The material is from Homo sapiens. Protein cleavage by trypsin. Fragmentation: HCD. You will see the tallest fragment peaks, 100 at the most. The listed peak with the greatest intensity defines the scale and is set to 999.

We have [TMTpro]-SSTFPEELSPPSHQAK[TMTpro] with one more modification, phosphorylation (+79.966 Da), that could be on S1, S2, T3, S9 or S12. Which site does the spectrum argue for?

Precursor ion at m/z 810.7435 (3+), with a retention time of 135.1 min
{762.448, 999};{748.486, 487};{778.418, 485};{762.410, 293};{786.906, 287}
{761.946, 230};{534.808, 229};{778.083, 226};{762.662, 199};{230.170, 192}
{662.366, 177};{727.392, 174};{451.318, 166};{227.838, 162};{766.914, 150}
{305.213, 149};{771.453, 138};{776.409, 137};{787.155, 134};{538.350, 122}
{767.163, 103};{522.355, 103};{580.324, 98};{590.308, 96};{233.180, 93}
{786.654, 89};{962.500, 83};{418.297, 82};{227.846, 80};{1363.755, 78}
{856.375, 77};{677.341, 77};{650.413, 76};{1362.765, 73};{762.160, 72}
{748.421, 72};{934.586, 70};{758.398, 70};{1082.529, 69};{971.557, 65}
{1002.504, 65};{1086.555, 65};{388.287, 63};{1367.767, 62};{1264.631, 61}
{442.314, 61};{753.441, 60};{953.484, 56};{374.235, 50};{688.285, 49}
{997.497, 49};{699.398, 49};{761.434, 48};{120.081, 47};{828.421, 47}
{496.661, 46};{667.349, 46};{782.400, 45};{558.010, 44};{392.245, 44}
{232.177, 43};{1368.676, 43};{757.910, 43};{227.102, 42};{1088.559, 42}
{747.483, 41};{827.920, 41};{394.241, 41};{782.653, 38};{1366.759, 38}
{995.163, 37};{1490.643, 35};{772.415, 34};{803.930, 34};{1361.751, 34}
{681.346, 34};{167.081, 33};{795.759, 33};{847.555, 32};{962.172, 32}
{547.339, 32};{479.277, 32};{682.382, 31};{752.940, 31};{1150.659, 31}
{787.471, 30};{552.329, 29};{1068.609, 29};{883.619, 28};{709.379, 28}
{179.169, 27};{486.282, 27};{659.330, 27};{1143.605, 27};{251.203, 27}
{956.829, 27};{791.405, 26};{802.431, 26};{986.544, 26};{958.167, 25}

Supporting ion data: y7^2 at 534.808, y6 at 971.557 and y7 at 1068.609. Fit: S9, not S12. On the basis of b3 at 580.324, b4 at 727.392 and b7 at 1082.529, the site that fits is S9, not T3. b3 at 580.324, b4 at 727.392 and b7 at 1082.529: consistent with S9, not with S2. The site turns out to be S9: [TMTpro]-SSTFPEELS[Phospho]PPSHQAK[TMTpro].

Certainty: near certain
Peak identities: 120.081 (F immonium), 305.213 (intact tag), 392.245 (b1), 394.241 (y4^2), 451.318 (y1), 479.277 (b2), 486.282 (y6^2), 522.355 (y2), 534.808 (y7^2), 552.329 (a3), 580.324 (b3), 650.413 (y3), 699.398 (a4), 709.379 (b4-H2O), 727.392 (b4), 778.083 (parent-H3PO4^3), 778.418 (parent-H3PO4^3 isotope), 787.471 (y4), 953.484 (b6), 971.557 (y6), 1068.609 (y7), 1082.529 (b7), 1264.631 (b9-H3PO4)